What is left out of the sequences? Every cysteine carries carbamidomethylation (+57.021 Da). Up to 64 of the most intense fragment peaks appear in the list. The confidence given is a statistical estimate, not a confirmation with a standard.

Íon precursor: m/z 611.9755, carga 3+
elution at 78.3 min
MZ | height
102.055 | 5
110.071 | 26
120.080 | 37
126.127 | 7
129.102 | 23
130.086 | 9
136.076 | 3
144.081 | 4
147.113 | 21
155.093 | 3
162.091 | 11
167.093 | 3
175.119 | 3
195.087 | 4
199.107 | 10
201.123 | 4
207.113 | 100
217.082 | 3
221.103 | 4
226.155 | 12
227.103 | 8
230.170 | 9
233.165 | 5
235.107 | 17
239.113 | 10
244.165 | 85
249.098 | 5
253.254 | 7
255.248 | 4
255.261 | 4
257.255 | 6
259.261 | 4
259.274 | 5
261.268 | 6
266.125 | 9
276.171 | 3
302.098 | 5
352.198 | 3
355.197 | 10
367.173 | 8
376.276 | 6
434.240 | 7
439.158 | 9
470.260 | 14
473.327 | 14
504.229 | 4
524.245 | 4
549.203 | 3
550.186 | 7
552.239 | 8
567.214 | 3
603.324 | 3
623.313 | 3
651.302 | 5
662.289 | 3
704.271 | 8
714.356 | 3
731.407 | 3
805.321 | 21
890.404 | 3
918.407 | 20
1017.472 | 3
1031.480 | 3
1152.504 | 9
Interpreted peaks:
147.11 → y1
244.17 → y2
470.26 → y4
235.11 → b2
714.36 → b6
1152.50 → b10
129.10 → y1-H2O
130.09 → y1-NH3
226.16 → y2-H2O
355.20 → y3-H2O
207.11 → a2
167.09 → int. HG-CO
195.09 → int. HG
199.11 → int. PE-CO
221.10 → int. TH-H2O
227.10 → int. PE
239.11 → int. TH
266.13 → int. HQ
302.10 → int. GED
352.20 → int. ITH
367.17 → int. THQ
439.16 → int. HGED
504.23 → int. THQH
102.06 → imm(E)
110.07 → imm(H)
120.08 → imm(F)
Candidate sequences:
  SFITHQHGEDLVPEPK [probable, 90%]
Mods: none | Chemical formula: C82H124N22O26 | Explained intensity: 67% | Bonds covered: 6 of 15 | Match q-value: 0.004 | Protein's organism: Mytilus galloprovincialis

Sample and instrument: Origin (species): Mytilus galloprovincialis. Recorded for this sample: run type: fraction series; material: hemocytes; tmt mix: 5 control and 5 Vibrio splendidus infected pools; fraction: high pH fraction 1. Digestion enzyme: trypsin. Mass spectrometer used: LTQ Orbitrap Elite.